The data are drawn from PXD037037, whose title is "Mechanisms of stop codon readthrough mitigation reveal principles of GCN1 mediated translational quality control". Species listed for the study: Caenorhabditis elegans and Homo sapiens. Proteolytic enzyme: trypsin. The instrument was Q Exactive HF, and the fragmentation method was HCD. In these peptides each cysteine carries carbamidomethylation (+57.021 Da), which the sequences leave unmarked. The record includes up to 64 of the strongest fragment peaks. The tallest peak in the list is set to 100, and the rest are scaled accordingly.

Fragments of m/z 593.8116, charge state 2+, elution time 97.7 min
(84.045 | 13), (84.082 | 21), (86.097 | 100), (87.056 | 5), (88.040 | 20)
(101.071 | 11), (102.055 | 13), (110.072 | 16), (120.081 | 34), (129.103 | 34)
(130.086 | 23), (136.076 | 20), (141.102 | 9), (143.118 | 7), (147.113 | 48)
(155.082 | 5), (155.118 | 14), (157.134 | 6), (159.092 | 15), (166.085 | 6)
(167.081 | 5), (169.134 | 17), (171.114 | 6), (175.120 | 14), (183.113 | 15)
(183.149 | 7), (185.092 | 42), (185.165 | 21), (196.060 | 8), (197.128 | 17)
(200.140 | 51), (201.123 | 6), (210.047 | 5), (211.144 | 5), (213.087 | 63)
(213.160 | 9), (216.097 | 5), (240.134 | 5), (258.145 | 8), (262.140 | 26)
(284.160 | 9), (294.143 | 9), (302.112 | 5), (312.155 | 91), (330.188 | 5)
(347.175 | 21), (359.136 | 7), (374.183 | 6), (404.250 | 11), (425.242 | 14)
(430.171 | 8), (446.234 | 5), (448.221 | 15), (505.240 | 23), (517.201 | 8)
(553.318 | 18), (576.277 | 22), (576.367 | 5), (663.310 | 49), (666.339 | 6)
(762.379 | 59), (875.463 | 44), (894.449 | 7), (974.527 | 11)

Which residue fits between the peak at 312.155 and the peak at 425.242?
The distance between the peaks is 113.087, which fits the residue mass of leucine or isoleucine (L/I), 113.084.

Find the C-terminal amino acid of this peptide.
Lysine [K].

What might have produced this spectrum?
- DPVIVSAGWDK	very strong, 99%

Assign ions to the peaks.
[(147.113, "y1"), (262.140, "y2"), (448.221, "y3"), (505.240, "y4"), (576.277, "y5"), (663.310, "y6"), (762.379, "y7"), (875.463, "y8"), (974.527, "y9"), (213.087, "b2"), (312.155, "b3"), (425.242, "b4"), (129.103, "y1-H2O"), (130.086, "y1-NH3"), (294.143, "b3-H2O"), (88.040, "a1"), (185.092, "a2"), (284.160, "a3"), (169.134, "PV-CO internal"), (185.165, "VI-CO internal"), (197.128, "PV internal"), (213.160, "VI internal"), (216.097, "SAG internal"), (240.134, "VSA-H2O internal"), (258.145, "VSA internal"), (302.112, "WD internal"), (359.136, "GWD internal"), (430.171, "AGWD internal"), (84.082, "imm(K-NH3)"), (86.097, "imm(L/I)"), (159.092, "imm(W)")]